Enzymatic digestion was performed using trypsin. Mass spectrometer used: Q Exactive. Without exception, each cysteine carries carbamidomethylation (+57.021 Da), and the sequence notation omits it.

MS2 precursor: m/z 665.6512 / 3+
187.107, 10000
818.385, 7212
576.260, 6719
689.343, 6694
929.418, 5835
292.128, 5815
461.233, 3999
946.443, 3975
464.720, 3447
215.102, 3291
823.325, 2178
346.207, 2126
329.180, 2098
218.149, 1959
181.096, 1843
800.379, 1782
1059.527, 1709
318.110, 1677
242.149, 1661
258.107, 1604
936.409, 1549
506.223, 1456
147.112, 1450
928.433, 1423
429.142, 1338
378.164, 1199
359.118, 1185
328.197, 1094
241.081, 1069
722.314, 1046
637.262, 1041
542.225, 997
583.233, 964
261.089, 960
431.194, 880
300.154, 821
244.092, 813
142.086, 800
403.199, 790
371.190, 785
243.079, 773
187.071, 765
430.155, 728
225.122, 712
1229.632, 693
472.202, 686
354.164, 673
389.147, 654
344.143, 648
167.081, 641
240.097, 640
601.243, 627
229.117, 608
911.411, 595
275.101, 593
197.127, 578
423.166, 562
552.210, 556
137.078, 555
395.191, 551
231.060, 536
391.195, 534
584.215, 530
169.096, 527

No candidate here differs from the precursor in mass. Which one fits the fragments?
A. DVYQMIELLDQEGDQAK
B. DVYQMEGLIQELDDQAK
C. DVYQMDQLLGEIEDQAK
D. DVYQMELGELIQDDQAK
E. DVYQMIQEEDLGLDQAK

DVYQMEGLIQELDDQAK, listed as B.

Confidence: 0.99
Peak annotations:
a2	187.107
y7	818.385
y5	576.260
y6	689.343
y8-NH3	929.418
internal-YQ	292.128
y4	461.233
y8	946.443
y8-H2O^2	464.720
b2	215.102
b7	823.325
y3	346.207
y3-NH3	329.180
y2	218.149
y7-H2O	800.379
y9	1059.527
internal-MEG	318.110
internal-IQ	242.149
internal-QE	258.107
b8	936.409
b4	506.223
y1	147.112
y8-H2O	928.433
b3	378.164
internal-DDQ	359.118
y3-H2O	328.197
b5	637.262
internal-ME	261.089
internal-MEGL	431.194
internal-EGL	300.154
internal-DQ	244.092
internal-IQE	371.190
internal-ME-H2O	243.079
internal-EG	187.071
internal-DDQA	430.155
y11	1229.632
internal-LDDQ	472.202
internal-QME	389.147
internal-LDD	344.143
internal-QE-H2O	240.097
internal-LD	229.117
internal-YQM	423.166
internal-YQME	552.210
internal-DD	231.060
internal-VYQ	391.195